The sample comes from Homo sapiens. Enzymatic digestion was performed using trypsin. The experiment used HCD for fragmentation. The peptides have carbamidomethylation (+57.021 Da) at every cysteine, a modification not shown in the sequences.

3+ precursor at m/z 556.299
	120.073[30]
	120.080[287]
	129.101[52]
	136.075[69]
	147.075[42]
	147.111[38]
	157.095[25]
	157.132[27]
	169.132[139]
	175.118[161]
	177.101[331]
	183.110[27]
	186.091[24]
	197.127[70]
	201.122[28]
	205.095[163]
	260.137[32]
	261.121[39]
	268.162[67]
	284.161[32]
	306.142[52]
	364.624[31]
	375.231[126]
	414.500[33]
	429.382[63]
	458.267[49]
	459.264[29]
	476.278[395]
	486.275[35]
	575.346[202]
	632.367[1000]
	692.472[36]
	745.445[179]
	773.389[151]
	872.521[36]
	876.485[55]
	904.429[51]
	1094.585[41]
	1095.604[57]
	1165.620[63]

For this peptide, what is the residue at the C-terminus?
Arginine, symbol R.

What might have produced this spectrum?
GFTPVAFAMLGVTTVR (secure)

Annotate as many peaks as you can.
imm F (120.080) | GV-28 internal (129.101) | GV internal (157.095) | PV-28 internal (169.132) | y1 (175.118) | a2 (177.101) | VT-18 internal (183.110) | PV internal (197.127) | VT internal (201.122) | b2 (205.095) | PVA internal (268.162) | b3 (306.142) | y3 (375.231) | y4-18 (458.267) | y4 (476.278) | y5 (575.346) | y6 (632.367) | y7 (745.445) | b8-18 (773.389) | y8 (876.485) | b9-18 (904.429) | y10 (1094.585) | y11 (1165.620)

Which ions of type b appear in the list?
b2 and b3.

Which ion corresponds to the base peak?
m/z 632.367: y6, the last 6 residues (GVTTVR), charge 1+.

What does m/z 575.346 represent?
The peak at m/z 575.346 is assigned to y5, which represents the last 5 residues (VTTVR), charge 1+.